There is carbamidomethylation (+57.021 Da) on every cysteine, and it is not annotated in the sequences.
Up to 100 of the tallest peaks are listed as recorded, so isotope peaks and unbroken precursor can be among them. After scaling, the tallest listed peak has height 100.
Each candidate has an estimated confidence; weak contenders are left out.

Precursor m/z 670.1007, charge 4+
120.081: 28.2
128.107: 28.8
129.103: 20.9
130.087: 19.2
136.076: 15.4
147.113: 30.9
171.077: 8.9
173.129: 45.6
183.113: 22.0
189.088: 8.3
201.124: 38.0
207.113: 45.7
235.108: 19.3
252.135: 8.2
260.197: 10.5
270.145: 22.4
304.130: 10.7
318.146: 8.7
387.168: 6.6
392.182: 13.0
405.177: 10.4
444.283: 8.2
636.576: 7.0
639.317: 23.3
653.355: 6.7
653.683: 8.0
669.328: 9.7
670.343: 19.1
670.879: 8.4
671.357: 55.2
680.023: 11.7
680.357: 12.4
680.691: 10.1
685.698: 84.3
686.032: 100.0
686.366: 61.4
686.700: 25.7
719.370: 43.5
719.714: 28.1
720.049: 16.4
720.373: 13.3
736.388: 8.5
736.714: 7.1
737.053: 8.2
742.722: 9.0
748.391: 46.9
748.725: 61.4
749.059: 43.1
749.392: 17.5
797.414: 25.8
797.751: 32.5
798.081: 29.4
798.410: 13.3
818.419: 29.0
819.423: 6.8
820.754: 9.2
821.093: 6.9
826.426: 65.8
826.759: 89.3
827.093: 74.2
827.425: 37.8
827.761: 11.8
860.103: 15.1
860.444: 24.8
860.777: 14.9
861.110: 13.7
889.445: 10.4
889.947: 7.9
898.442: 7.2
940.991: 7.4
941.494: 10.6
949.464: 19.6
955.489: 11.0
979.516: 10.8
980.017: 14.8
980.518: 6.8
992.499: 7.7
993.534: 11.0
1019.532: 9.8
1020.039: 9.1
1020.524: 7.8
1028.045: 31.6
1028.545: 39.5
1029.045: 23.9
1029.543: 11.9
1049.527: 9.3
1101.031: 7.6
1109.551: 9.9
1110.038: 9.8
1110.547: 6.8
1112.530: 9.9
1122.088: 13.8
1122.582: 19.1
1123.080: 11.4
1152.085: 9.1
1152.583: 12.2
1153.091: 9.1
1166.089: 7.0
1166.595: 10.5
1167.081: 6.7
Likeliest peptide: VTSFSTPPTPERNNRPAFFSPSLK (0.99)
Calculated monoisotopic mass: 2676.3660 Da
Precursor mass error: +2.9 ppm
Backbone bonds with an ion: 11 of 23
Source protein: Uncharacterized protein KIAA0930 (KIAA0930, Q6ICG6)
Residues: 285-308
Ions assigned: 120.081 F immonium | 129.103 y1-H2O | 130.087 y1-NH3 | 147.113 y1 | 171.077 internal TS-H2O | 173.129 a2 | 183.113 b2-H2O | 189.088 internal TS | 201.124 b2 | 207.113 internal SF-CO | 235.108 internal SF | 260.197 y2 | 270.145 b3-H2O | 444.283 y4 | 685.698 y18³⁺ | 686.032 y18³⁺+i | 686.366 y18³⁺+2i | 686.700 y18³⁺+3i | 748.391 y20³⁺ | 748.725 y20³⁺+i | 749.059 y20³⁺+2i | 749.392 y20³⁺+3i | 797.414 y21³⁺ | 797.751 y21³⁺+i | 798.081 y21³⁺+2i | 798.410 y21³⁺+3i | 826.426 y22³⁺ | 826.759 y22³⁺+i | 827.093 y22³⁺+2i | 827.425 y22³⁺+3i | 860.103 y23³⁺ | 860.444 y23³⁺+i | 860.777 y23³⁺+2i | 861.110 y23³⁺+3i | 979.516 y17²⁺ | 980.017 y17²⁺+i | 980.518 y17²⁺+2i | 993.534 y9 | 1019.532 y18-NH3²⁺ | 1020.039 y18-NH3²⁺+i | 1028.045 y18²⁺ | 1028.545 y18²⁺+i | 1029.045 y18²⁺+2i | 1029.543 y18²⁺+3i | 1122.088 y20²⁺ | 1122.582 y20²⁺+i | 1123.080 y20²⁺+2i | 1166.089 b21²⁺ | 1166.595 b21²⁺+i

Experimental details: Sample species: Homo sapiens. The protease here was trypsin. Precursor fragmentation: HCD.